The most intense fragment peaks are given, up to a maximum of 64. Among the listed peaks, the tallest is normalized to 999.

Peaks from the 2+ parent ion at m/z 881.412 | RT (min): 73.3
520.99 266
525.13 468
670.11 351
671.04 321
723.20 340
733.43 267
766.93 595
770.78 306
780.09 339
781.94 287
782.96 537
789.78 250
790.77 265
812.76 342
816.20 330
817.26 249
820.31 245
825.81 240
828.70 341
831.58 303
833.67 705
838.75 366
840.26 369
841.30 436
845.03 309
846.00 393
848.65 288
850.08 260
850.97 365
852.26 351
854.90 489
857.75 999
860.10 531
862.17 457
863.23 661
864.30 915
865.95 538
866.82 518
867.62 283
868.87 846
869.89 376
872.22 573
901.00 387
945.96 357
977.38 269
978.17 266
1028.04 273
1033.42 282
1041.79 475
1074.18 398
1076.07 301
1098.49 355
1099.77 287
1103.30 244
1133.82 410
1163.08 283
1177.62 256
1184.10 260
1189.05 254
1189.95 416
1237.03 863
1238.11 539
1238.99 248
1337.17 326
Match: SPIQVYQEFC(+57.02)ESFK, probability 90%
Chemical formula: C80H116N18O25S
Intensity explained: 10%
Bonds covered: 4 of 13
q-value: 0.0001
Order not fixed by the main ion series: S1-V5, E8-F9, C10-K14
Annotated peaks:
525.13 b5
670.11 y5
816.20 b7
872.22 prec-H2O 2+
945.96 y7
1074.18 y8

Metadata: Enzymatic digestion was performed using trypsin. Peptides were fragmented with CID. Fragment m/z values are accurate only to about 0.5.